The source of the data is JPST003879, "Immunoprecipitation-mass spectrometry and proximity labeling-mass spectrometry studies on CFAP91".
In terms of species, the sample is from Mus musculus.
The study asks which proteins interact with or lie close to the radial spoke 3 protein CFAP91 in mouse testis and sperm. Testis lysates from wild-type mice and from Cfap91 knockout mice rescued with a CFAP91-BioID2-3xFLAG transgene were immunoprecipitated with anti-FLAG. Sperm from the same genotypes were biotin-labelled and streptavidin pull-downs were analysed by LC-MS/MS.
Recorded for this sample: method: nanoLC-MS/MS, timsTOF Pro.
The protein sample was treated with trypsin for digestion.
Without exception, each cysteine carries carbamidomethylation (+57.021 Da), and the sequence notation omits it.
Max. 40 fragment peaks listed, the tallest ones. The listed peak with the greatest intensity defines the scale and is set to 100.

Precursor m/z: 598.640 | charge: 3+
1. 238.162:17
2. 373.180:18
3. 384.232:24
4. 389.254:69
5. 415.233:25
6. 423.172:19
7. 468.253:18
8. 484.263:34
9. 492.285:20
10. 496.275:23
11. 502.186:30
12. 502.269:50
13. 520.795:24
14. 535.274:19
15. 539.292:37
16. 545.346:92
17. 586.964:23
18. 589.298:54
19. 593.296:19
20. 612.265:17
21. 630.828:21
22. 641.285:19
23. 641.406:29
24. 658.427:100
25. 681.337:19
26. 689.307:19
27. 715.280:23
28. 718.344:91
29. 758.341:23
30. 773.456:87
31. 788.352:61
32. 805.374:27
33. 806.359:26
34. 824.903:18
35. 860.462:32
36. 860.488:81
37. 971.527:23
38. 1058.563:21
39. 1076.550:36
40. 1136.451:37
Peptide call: KNTASSESESDLGVNKK - firm, 99%
Modifications: none; Intensity explained: 64%; Backbone bonds with an ion: 10 of 16; From protein: Cylicin-1 (Cylc1, A0A1B0GR13); Residues: 488-504; Order taken from the database: K1-A4, G13-V14, N15-K17
Interpreted peaks:
1. 238.162:17 = none
2. 373.180:18 = none
3. 384.232:24 = none
4. 389.254:69 = y3
5. 415.233:25 = b4
6. 423.172:19 = none
7. 468.253:18 = none
8. 484.263:34 = b5-H2O
9. 492.285:20 = none
10. 496.275:23 = none
11. 502.186:30 = none
12. 502.269:50 = b5
13. 520.795:24 = none
14. 535.274:19 = none
15. 539.292:37 = none
16. 545.346:92 = y5
17. 586.964:23 = none
18. 589.298:54 = b6
19. 593.296:19 = none
20. 612.265:17 = none
21. 630.828:21 = none
22. 641.285:19 = none
23. 641.406:29 = y6-NH3
24. 658.427:100 = y6
25. 681.337:19 = y13-H2O^2
26. 689.307:19 = none
27. 715.280:23 = none
28. 718.344:91 = b7
29. 758.341:23 = none
30. 773.456:87 = y7
31. 788.352:61 = b8-NH3
32. 805.374:27 = b8
33. 806.359:26 = none
34. 824.903:18 = y16-NH3^2
35. 860.462:32 = none
36. 860.488:81 = y8
37. 971.527:23 = y9-H2O
38. 1058.563:21 = y10-H2O
39. 1076.550:36 = y10
40. 1136.451:37 = none